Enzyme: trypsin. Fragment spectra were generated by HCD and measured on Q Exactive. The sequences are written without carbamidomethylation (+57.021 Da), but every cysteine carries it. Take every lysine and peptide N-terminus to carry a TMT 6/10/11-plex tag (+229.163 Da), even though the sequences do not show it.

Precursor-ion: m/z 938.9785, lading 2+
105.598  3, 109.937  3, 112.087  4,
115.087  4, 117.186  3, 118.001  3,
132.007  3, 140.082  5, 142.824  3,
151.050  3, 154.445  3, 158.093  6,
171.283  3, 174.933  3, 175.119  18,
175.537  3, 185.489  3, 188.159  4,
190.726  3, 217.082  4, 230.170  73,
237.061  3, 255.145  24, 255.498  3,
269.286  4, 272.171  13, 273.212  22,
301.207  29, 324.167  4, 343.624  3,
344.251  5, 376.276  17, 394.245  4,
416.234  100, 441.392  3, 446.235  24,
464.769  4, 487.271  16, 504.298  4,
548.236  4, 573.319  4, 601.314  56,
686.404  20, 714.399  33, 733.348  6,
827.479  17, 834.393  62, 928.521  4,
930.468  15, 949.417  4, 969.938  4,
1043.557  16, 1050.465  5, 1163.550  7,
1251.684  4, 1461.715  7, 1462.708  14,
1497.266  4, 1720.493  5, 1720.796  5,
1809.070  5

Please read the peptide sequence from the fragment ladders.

The 2+ precursor ion, m/z 938.9785, has neutral mass 1875.942 Da.

y ions in order from the C-terminus, measured from water plus a proton (19.018):
y1 175.119: +156.101 = R
y2 272.171: +97.052 = P
y4 446.235: +174.064 = maybe S + S
y? 733.348: +287.113 = a mass that would fit T + W
y? 834.393: +101.045 = T
y? 949.417: +115.024 = D
y? 1050.465: +101.048 = T
y? 1163.550: +113.085 = L/I
y? 1461.715: +298.165 = an unread stretch
Intact peptide (MH+) less the final y ion: 415.23 = a mass that would fit W, or A + D, or E + G, after taking off the terminal +229.16

b series, read from the N-terminus, starting from a proton (1.007):
b1 301.207: +300.200 = A with the terminal +229.16
b2 416.234: +115.027 = D
b3 487.271: +71.037 = A
b4 601.314: +114.043 = N
b5 714.399: +113.085 = L/I
b6 827.479: +113.080 = L/I
b7 928.521: +101.042 = T
b8 1043.557: +115.036 = D

These singly charged ions give only part of the sequence: ADANLLTDT[287.113 Da][174.064 Da]PR. Each L may be isoleucine.

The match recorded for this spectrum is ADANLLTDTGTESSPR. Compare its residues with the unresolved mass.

GTE accounts for the 287.113 gap (calc. 287.112).
SS accounts for the 174.064 gap (calc. 174.064).
The peptide's calculated mass is 1875.938 Da.

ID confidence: very strong, 99%
Annotation: R-17 immonium (112.087); y1-17 (158.093); y1 (175.119); internal TD (217.082); intact tag (230.170); y2-17 (255.145); y2 (272.171); a1 (273.212); b1 (301.207); b2 (416.234); y4 (446.235); b3 (487.271); a4 (573.319); b4 (601.314); a5 (686.404); b5 (714.399); y7 (733.348); b6 (827.479); y8 (834.393); b7 (928.521); precursor-17(2+) (930.468); y9 (949.417); b8 (1043.557); y10 (1050.465); y11 (1163.550); y14 (1461.715)